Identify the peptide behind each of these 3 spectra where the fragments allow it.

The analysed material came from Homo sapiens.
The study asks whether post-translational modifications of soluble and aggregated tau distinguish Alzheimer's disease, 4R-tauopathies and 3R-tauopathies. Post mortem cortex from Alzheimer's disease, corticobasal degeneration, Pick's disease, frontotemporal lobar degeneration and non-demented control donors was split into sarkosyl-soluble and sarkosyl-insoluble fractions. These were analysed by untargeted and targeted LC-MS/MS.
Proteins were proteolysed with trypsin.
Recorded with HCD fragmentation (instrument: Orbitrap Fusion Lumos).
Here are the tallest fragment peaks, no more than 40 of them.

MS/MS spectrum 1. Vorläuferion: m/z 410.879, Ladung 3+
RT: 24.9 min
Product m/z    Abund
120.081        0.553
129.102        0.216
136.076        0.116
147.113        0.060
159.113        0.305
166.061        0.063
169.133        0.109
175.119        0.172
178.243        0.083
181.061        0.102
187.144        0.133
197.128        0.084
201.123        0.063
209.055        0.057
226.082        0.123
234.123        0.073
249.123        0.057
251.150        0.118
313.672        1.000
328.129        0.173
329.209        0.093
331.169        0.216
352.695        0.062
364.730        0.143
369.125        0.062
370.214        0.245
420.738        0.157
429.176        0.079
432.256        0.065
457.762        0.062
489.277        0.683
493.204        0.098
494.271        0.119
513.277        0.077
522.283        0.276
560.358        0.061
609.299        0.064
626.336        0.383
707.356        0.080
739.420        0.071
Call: ENFTIHGGLSR
Estimated probability: 0.99
Other candidates: none
Interpreted peaks:
  175.119 y1
  432.256 y4
  489.277 y5
  626.336 y6
  313.672 y6++
  739.420 y7
  370.214 y7++
  420.738 y8++
  494.271 y9++
  226.082 b2-H2O
  201.123 LS internal
  249.123 FT internal
  251.150 IH internal
  120.081 imm. F

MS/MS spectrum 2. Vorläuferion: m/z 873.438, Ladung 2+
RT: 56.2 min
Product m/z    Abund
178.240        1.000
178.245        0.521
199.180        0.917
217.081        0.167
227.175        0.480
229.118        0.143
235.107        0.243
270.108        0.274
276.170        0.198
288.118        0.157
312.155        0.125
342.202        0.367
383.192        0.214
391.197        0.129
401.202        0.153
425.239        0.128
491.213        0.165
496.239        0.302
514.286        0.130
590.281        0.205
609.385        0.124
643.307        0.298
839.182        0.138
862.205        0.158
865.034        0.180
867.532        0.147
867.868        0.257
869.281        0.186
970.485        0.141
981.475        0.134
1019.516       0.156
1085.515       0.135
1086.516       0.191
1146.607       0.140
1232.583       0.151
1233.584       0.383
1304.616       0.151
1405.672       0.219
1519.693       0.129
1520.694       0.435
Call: LLDTAFDLDVFKN[Deamidated]FS
Estimated probability: 0.98
Other candidates: none
Interpreted peaks:
  496.239 y4
  643.307 y5
  970.485 y8
  1085.515 y9
  1232.583 y10
  1519.693 y13
  227.175 b2
  342.202 b3
  514.286 b5
  235.107 y2-H2O
  425.239 b4-H2O
  199.180 a2
  270.108 DTA-H2O internal
  288.118 DTA internal
  391.197 FKN[Deamidated] internal
  401.202 LDTA internal
  491.213 FDLD internal

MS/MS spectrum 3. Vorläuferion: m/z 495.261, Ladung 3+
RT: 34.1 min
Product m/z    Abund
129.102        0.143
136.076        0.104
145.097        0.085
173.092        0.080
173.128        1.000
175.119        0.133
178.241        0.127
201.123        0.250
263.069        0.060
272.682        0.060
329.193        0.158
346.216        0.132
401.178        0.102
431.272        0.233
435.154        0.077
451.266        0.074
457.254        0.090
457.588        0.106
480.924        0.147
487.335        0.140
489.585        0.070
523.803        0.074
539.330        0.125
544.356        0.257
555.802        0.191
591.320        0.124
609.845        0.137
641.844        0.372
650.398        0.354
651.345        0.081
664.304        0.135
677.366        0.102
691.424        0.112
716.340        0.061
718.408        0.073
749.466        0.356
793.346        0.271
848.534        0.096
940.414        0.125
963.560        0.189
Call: [Carbamyl]-STRFEEFLQRK
Estimated probability: 0.80
Other candidates: none
Interpreted peaks:
  431.272 y3
  544.356 y4
  272.682 y4++
  691.424 y5
  346.216 y5++
  677.366 y10++
  664.304 b5
  793.346 b6
  940.414 b7
  129.102 y1-H2O
  489.585 p-NH3+++